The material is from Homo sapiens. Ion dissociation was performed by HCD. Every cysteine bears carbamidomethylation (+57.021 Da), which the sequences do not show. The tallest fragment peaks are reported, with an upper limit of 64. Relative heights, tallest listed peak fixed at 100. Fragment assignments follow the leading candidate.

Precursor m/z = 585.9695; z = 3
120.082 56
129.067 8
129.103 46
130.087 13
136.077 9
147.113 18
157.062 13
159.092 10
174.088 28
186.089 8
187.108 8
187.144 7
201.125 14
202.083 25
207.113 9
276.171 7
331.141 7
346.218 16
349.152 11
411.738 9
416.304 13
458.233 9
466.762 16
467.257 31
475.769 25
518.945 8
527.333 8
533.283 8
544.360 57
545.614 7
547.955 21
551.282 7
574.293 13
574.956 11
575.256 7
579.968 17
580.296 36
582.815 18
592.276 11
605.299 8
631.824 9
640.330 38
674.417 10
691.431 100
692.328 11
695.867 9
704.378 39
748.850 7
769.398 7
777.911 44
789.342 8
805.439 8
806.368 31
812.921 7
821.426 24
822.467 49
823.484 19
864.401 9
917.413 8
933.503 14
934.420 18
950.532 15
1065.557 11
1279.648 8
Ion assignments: y3 +RKL 416.304; y4 +Q 544.360; y5 +F 691.431; y5++ 346.218; y6 +M 822.467; y6++ 411.738; y7 +Q 950.532; y7++ 475.769; y8 +D 1065.557; y8++ 533.283; y9++ +V 582.815; y10 +D 1279.648; y10++ 640.330; y11++ +K 704.378; y12++ +F 777.911; y12+++ 518.945; y13++ +S 821.426; y13+++ 547.955; b2 +NS 202.083; b3 +F 349.152; b5 +KD 592.276; b7 +VD 806.368; b12++ 748.850; y4-NH3 527.333; y6-NH3 805.439; y7-NH3 933.503; y7-NH3++ 467.257; y10-NH3++ 631.824; y11-NH3++ 695.867; y12-NH3++ 769.398; y13-NH3++ 812.921; b3-H2O 331.141; b5-NH3 575.256; b7-NH3 789.342; b8-NH3 917.413; a2 174.088; parent-H2O+++ 579.968; parent-NH3+++ 580.296; internal-FK 276.171; immonium F 120.082
Likeliest peptide: NSFKDVDQMFQRKL
Confidence: 99%
Could also be: nothing close
Mods: none
Molecular formula: C77H122N22O23S
Precursor mass error: +5.3 ppm
Intensity explained: 74%
Backbone bonds with an ion: 12 of 13
Protein: Guanylate-binding protein 2 (GBP2, P32456)
Location: 369-382
Organism: Homo sapiens
Neutral mass: 1754.887 Da